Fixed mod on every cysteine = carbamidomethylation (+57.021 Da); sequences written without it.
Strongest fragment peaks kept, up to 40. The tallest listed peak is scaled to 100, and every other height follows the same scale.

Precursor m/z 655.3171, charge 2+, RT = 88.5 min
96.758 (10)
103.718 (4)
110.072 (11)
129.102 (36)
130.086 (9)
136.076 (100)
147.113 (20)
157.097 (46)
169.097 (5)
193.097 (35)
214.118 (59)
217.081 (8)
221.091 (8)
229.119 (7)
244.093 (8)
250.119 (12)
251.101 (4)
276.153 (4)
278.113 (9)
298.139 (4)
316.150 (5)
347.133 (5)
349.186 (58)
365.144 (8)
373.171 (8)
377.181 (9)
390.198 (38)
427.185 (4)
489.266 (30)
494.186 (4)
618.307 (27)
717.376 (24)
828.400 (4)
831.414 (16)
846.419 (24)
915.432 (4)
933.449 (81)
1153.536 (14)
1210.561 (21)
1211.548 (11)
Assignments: [(147.113, "y1 +K"), (276.153, "y2 +E"), (390.198, "y3 +N"), (489.266, "y4 +V"), (618.307, "y5 +E"), (717.376, "y6 +V"), (846.419, "y7 +E"), (933.449, "y8 +S"), (1153.536, "y10 +GY"), (1210.561, "y11 +G"), (157.097, "b2 +VG"), (214.118, "b3 +G"), (377.181, "b4 +Y"), (130.086, "y1-NH3"), (373.171, "y3-NH3"), (828.400, "y7-H2O"), (915.432, "y8-H2O"), (129.102, "a2"), (349.186, "a4"), (193.097, "int(GY-CO)"), (217.081, "int(SE)"), (221.091, "int(GY)"), (229.119, "int(EV)"), (244.093, "int(NE)"), (251.101, "int(YS)"), (278.113, "int(GGY)"), (298.139, "int(SEV-H2O)"), (316.150, "int(SEV)"), (365.144, "int(GGYS)"), (136.076, "immonium Y")]
Peptide candidates:
1. VGGYSEVEVNEK (confidence 99%)
Calculated mass: 1308.6198 Da
Precursor mass error: -0.1 ppm
Explained intensity: 90%
Cleavages seen: 11 of 11
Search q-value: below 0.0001
Protein: Heat shock protein 60 (TRIADDRAFT_54071, B3RR11)
Precursor neutral mass: 1308.620 Da

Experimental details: The material is from Trichoplax sp. H2. Conditions of this sample: material: whole animals. Proteins were subjected to digestion with trypsin. Recorded with HCD fragmentation (instrument: Q Exactive).